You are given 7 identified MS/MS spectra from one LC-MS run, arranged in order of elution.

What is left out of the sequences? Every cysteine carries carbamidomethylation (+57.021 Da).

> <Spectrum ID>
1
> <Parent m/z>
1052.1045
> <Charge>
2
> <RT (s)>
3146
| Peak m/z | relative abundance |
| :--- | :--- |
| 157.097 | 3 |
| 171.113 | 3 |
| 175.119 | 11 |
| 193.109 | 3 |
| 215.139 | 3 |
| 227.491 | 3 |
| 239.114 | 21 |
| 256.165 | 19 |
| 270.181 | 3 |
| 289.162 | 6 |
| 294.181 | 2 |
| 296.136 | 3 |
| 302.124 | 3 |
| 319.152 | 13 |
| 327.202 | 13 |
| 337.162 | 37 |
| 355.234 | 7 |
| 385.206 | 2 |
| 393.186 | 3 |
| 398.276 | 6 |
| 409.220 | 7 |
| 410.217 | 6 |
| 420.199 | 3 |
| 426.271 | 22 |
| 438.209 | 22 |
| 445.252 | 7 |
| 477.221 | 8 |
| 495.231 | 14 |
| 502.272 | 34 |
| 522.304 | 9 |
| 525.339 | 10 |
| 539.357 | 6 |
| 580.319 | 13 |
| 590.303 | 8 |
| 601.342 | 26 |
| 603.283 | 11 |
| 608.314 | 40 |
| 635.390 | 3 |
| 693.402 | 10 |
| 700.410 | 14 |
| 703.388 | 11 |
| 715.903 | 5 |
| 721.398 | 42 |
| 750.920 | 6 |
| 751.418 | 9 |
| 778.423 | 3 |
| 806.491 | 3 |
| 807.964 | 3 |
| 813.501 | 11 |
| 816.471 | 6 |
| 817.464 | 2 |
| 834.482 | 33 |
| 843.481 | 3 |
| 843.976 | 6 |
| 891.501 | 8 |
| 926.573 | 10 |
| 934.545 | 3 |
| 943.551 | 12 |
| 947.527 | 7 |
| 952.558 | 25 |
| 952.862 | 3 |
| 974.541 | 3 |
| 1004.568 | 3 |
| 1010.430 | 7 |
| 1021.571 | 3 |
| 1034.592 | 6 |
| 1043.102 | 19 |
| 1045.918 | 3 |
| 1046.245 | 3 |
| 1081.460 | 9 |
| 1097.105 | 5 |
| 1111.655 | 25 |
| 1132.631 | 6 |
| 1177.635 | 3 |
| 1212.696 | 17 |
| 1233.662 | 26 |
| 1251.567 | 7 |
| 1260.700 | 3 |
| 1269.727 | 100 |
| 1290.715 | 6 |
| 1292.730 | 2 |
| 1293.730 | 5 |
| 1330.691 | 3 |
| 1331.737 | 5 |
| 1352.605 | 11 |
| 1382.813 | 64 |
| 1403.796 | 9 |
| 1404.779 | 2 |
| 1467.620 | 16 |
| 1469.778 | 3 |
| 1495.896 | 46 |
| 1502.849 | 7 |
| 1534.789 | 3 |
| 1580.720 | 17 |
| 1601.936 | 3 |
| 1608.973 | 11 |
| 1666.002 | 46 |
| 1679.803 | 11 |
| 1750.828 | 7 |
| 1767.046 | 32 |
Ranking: {"AQHTGLLLGTGQLLVVGGVNR": "firm, 99%"}
Calculated monoisotopic mass: 2102.1960 Da | Precursor mass error: -0.7 ppm | Bond coverage: 17 of 20 | Organism: Myxococcus xanthus
Peak annotations:
171.113  int(GL)
175.119  y1
239.114  int(HT)
289.162  y2
296.136  int(HTG)
319.152  b3-H2O
337.162  b3
409.220  int(HTGL)
410.217  a4
420.199  b4-H2O
438.209  b4
445.252  y4
477.221  b5-H2O
495.231  b5
502.272  y5
580.319  b12-H2O++
590.303  b6-H2O
601.342  y6
608.314  b6
693.402  b14-H2O++
700.410  y7
703.388  b7-H2O
721.398  b7
806.491  a8
813.501  y8
816.471  b8-H2O
817.464  b8-NH3
834.482  b8
891.501  b9
926.573  y9
943.551  y19-H2O++
952.558  y19++
974.541  b10-H2O
1043.102  precursor-H2O++
1111.655  y11
1177.635  b12
1212.696  y12
1269.727  y13
1290.715  b13
1382.813  y14
1403.796  b14
1495.896  y15
1601.936  b16
1608.973  y16
1666.002  y17
1767.046  y18
Apparently also in the isolation window: GVVVAVLDTGIAYEDHGDFK [z=2] - b2 157.097, b3 256.165, y2 294.181, b4 355.234, b5 426.271, b6 525.339, y9 1081.460, y11 1251.567, y12 1352.605, y14 1580.720, y16 1750.828

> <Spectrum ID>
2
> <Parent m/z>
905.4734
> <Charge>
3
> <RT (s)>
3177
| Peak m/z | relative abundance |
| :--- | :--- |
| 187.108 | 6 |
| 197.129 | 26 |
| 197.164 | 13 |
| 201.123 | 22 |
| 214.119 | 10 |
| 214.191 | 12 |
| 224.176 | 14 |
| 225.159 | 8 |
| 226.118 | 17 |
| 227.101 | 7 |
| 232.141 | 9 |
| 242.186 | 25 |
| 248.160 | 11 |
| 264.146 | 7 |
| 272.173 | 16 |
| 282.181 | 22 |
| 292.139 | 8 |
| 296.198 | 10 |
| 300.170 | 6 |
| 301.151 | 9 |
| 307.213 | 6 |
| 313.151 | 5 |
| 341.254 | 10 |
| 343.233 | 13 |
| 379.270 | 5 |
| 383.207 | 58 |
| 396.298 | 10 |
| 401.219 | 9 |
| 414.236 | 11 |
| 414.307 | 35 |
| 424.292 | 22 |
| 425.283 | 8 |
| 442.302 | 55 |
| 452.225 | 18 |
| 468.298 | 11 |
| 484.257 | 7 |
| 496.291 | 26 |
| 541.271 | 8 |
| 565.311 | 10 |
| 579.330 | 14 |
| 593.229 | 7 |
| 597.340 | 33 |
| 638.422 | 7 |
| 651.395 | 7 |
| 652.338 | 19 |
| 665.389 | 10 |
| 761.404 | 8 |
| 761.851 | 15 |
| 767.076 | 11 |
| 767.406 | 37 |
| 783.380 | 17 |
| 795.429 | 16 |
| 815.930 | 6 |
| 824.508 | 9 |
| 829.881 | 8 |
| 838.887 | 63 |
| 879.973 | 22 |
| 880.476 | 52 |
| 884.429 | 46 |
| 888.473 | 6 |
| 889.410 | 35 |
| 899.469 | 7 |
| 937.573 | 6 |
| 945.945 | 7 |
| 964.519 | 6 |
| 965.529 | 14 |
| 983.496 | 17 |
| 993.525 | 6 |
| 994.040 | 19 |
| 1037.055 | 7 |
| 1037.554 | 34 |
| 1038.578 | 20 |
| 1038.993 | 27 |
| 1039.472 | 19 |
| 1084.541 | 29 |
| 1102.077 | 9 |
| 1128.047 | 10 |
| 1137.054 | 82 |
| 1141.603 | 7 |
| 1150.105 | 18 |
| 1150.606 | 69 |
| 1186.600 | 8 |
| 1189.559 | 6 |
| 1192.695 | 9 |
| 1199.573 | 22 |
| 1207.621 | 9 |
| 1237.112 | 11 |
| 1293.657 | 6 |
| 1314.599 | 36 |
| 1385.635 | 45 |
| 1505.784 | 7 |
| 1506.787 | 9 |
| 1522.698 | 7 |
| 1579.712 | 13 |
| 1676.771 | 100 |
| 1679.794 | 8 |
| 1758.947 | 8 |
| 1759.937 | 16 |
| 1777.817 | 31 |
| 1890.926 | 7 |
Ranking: {"KLTVPVWITPGHADDTVTMSLGYGR": "firm, 99%"}
Calculated monoisotopic mass: 2713.3898 Da | Precursor mass error: +3.2 ppm | Bond coverage: 21 of 24 | Organism: Myxococcus xanthus
Peak annotations:
197.129  int(VP)
201.123  int(TV)
214.191  a2
224.176  b2-H2O
225.159  b2-NH3
232.141  y2
242.186  b2
292.139  int(PGH)
296.198  int(VPV)
300.170  int(WI)
343.233  b3
383.207  int(PVW)
401.219  int(WIT)
414.307  a4
424.292  b4-H2O
442.302  b4
452.225  y4
496.291  int(PVWI)
565.311  y5
593.229  int(PGHADD)
597.340  int(PVWIT)
638.422  b6
652.338  y6
665.389  b12++
761.851  y14++
783.380  y7
815.930  b15++
824.508  b7
829.881  y16-H2O++
838.887  y16++
884.429  y8
889.410  y17++
899.469  precursor-H2O+++
945.945  y18++
983.496  y9
1038.993  y19++
1084.541  y10
1128.047  y21-H2O++
1137.054  y21++
1186.600  y22++
1192.695  b11
1199.573  y11
1237.112  y23++
1293.657  y24++
1314.599  y12
1385.635  y13
1522.698  y14
1579.712  y15
1676.771  y16
1777.817  y17

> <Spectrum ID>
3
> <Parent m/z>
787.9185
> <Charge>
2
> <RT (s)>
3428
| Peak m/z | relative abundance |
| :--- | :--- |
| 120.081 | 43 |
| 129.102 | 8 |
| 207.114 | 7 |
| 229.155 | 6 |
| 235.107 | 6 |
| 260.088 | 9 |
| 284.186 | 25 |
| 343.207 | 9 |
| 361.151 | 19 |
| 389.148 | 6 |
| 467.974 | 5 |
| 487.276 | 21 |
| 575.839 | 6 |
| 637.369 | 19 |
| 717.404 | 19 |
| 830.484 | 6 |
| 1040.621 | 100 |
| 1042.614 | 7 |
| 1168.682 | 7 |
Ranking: {"GDSFQPLIFQVAPR": "good, 90%"}
Calculated monoisotopic mass: 1573.8253 Da | Precursor mass error: -1.8 ppm | Bond coverage: 6 of 13 | Organism: Myxococcus xanthus
Peak annotations:
120.081  imm. F
207.114  int(SF-CO)
235.107  int(SF)
260.088  b3
343.207  y3
389.148  b4-H2O
717.404  y6
830.484  y7
1040.621  y9
1168.682  y10

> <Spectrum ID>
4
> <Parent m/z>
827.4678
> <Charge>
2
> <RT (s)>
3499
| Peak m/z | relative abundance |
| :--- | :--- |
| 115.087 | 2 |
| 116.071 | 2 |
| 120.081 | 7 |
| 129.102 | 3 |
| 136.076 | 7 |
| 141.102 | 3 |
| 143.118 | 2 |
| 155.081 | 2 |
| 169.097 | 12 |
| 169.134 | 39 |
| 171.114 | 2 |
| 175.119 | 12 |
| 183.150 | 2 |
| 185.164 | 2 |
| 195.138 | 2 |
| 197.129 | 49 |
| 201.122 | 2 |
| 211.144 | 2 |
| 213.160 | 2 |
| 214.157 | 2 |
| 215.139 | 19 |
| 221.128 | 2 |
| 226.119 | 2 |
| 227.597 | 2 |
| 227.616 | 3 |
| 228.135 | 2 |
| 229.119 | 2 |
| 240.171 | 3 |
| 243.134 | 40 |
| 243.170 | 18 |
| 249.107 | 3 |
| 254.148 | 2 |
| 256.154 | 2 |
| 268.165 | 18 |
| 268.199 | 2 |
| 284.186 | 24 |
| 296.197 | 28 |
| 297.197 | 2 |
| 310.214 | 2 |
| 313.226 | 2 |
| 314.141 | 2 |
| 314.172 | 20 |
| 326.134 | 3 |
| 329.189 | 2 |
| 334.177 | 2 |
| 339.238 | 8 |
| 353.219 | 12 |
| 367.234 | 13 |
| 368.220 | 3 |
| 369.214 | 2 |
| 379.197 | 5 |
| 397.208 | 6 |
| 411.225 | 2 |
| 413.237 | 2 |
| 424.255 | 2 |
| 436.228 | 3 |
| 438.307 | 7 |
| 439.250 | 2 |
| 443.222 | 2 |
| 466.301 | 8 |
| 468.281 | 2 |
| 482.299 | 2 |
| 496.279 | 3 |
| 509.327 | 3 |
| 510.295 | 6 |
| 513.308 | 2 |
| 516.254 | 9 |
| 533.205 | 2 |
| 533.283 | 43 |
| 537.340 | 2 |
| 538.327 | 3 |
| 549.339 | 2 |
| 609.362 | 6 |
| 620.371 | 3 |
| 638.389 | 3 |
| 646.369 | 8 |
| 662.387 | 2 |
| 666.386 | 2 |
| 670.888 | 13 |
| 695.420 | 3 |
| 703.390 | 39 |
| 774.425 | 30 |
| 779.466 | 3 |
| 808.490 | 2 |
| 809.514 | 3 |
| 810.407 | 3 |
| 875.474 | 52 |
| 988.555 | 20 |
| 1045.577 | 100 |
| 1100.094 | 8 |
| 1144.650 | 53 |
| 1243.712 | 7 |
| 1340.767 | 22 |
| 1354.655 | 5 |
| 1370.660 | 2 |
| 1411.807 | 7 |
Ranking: {"IEAPVVGLTAGLPGGFR": "firm, 99%"}
Calculated monoisotopic mass: 1652.9250 Da | Precursor mass error: -2.4 ppm | Bond coverage: 13 of 16 | Organism: Myxococcus xanthus
Peak annotations:
120.081  imm. F
141.102  int(AP-CO)
143.118  int(GL-CO)
155.081  int(PG)
169.097  int(AP)
169.134  int(PV-CO)
171.114  int(GL)
175.119  y1
183.150  int(LP-CO)
197.129  int(PV)
211.144  int(LP)
215.139  a2
243.134  b2
268.165  int(APV)
296.197  int(PVV)
314.172  b3
353.219  int(PVVG)
367.234  int(APVV)
397.208  int(EAPV)
411.225  b4
436.228  y4
466.301  int(PVVGL)
482.299  a5
510.295  b5
516.254  y5-NH3
533.283  y5
609.362  b6
638.389  a7
646.369  y6
666.386  b7
670.888  y14++
703.390  y7
774.425  y8
779.466  b8
875.474  y9
988.555  y10
1045.577  y11
1144.650  y12
1243.712  y13
1340.767  y14
1411.807  y15

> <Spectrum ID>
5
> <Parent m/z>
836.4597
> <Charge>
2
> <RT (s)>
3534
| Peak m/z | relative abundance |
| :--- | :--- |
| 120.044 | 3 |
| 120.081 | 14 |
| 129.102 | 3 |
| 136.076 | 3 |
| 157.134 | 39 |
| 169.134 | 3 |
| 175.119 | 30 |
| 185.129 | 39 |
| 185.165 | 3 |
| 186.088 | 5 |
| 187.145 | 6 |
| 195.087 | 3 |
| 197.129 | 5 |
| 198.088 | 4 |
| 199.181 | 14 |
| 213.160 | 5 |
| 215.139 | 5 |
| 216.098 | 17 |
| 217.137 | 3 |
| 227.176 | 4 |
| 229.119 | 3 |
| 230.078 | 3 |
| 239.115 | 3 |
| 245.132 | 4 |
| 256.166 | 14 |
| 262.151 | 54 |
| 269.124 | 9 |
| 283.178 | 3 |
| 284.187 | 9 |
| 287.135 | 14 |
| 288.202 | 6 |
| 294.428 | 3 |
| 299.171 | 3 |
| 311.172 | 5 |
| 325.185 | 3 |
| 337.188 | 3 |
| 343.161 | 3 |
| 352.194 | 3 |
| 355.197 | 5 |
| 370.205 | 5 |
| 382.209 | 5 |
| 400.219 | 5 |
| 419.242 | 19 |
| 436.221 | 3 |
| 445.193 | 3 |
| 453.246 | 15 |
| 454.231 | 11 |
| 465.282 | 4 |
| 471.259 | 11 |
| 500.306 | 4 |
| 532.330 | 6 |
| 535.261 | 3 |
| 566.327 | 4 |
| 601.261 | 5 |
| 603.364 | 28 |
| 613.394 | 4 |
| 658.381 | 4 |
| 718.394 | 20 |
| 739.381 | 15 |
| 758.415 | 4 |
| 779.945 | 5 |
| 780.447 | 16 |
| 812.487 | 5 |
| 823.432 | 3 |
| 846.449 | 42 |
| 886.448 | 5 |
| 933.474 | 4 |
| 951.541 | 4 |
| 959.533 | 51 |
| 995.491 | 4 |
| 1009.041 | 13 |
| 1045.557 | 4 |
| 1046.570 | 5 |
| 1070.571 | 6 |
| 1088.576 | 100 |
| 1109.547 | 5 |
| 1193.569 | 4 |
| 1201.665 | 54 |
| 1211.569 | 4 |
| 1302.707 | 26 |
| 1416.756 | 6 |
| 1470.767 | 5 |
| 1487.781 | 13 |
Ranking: {"ALANTIELQDALMLR": "firm, 99%"}
Calculated monoisotopic mass: 1670.9025 Da | Precursor mass error: +1.4 ppm | Bond coverage: 13 of 14 | Organism: Myxococcus xanthus
Peak annotations:
157.134  a2
175.119  y1
185.129  b2
186.088  int(AN)
187.145  int(TI-CO)
197.129  int(TI-H2O)
198.088  int(NT-H2O)
215.139  int(TI)
216.098  int(NT)
217.137  int(LM-CO)
245.132  int(LM)
256.166  b3
269.124  int(ANT-H2O)
287.135  int(ANT)
288.202  y2
299.171  int(LAN)
352.194  b4-H2O
370.205  b4
400.219  int(LANT)
419.242  y3
453.246  b5-H2O
454.231  b5-NH3
471.259  b5
532.330  y4
566.327  b6-H2O
603.364  y5
718.394  y6
846.449  y7
959.533  y8
1070.571  y9-H2O
1088.576  y9
1201.665  y10
1302.707  y11
1416.756  y12
1470.767  y13-NH3
1487.781  y13

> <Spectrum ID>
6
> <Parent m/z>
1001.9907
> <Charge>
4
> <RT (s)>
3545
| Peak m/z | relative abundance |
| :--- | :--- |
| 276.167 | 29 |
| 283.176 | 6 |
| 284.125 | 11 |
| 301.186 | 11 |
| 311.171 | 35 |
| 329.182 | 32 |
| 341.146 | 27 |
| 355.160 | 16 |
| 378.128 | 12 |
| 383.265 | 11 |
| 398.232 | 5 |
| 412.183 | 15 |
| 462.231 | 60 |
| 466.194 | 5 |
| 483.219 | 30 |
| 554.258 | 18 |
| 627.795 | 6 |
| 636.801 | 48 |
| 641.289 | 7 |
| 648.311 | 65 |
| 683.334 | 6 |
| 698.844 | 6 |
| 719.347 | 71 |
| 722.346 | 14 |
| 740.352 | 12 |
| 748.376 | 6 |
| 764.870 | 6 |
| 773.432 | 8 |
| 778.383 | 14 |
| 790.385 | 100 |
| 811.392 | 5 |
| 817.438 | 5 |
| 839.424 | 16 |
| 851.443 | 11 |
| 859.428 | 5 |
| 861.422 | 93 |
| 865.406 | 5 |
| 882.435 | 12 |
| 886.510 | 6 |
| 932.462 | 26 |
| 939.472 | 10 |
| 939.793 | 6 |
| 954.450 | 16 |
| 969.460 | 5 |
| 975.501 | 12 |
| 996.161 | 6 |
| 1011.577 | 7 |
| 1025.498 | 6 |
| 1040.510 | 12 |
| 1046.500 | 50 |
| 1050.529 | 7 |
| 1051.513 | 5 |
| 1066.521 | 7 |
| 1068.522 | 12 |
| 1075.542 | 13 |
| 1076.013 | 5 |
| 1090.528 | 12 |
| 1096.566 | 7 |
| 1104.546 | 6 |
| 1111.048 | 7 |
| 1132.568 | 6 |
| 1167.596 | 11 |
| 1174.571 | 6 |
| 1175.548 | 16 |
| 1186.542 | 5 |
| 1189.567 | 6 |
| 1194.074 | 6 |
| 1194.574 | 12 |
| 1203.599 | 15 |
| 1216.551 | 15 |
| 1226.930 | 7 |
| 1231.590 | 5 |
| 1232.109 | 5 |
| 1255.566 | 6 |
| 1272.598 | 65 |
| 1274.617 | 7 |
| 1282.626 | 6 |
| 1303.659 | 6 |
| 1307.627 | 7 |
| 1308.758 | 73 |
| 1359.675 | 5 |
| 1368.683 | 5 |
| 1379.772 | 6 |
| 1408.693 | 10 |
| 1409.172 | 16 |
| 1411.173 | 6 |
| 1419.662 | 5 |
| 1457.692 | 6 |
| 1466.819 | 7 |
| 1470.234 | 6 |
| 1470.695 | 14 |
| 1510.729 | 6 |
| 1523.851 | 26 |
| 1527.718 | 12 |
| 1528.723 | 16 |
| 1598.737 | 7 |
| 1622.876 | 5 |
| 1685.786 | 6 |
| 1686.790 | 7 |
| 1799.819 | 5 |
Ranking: {"NTLPEGAQASVVDFDLQAVGGHLSAGPTPENAAAAWGETR": "firm, 99%"}
Calculated monoisotopic mass: 4003.9300 Da | Precursor mass error: +0.9 ppm | Bond coverage: 25 of 39 | Organism: Myxococcus xanthus
Peak annotations:
276.167  y2
284.125  int(PEG)
301.186  a3
311.171  b3-H2O
329.182  b3
341.146  int(PEN)
355.160  int(PEGA)
378.128  int(DFD)
412.183  int(PENA)
462.231  y4
483.219  int(PEGAQ)
554.258  int(PEGAQA)
627.795  y12-H2O++
636.801  y12++
648.311  y5
683.334  b7
719.347  y6
790.385  y7
811.392  b8
859.428  y26+++
861.422  y8
865.406  b9-NH3
882.435  b9
932.462  y9
969.460  b10
1025.498  y21++
1046.500  y10
1050.529  b11-H2O
1051.513  b11-NH3
1066.521  y22-NH3++
1068.522  b11
1167.596  b12
1174.571  y24++
1175.548  y11
1255.566  y12-NH3
1272.598  y12
1282.626  b13
1411.173  y28-NH3++
1419.662  y28++
1470.695  y14
1527.718  y15
1528.723  b31-NH3++
1598.737  y16
1685.786  y17
1686.790  y17 iso1

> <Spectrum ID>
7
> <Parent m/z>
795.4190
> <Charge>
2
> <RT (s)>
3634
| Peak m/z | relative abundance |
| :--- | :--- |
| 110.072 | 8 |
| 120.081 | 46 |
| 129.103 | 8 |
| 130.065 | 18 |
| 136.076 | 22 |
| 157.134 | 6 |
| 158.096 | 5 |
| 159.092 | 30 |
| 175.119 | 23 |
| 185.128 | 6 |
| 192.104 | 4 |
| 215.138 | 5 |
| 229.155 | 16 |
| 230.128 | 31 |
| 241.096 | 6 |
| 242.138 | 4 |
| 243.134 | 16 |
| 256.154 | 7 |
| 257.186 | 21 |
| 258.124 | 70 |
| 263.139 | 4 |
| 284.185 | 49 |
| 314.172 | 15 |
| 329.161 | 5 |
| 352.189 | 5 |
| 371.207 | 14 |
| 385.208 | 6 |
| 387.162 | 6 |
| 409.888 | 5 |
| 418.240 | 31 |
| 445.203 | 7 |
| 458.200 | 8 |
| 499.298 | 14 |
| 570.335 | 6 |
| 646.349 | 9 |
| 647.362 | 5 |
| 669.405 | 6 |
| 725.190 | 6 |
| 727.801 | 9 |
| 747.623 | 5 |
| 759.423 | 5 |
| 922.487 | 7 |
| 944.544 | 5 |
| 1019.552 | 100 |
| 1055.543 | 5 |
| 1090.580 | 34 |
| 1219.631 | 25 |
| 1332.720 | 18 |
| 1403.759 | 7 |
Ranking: {"WAIEAPYLLDAATR": "firm, 99%"}
Calculated monoisotopic mass: 1588.8249 Da | Precursor mass error: -0.9 ppm | Bond coverage: 10 of 13 | Organism: Myxococcus xanthus
Peak annotations:
136.076  imm. Y
157.134  int(AI-CO)
159.092  imm. W
175.119  y1
185.128  int(AI)
215.138  int(IE-CO)
230.128  a2
243.134  int(IE)
258.124  b2
314.172  int(AIE)
371.207  b3
385.208  int(AIEA)
418.240  y4
646.349  y6
759.423  y7
922.487  y8
1019.552  y9
1090.580  y10
1219.631  y11
1332.720  y12
1403.759  y13

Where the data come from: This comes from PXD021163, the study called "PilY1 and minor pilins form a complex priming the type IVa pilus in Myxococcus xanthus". Organism of origin: Myxococcus xanthus DK 1622. enzyme=trypsin. Data acquired on Q Exactive.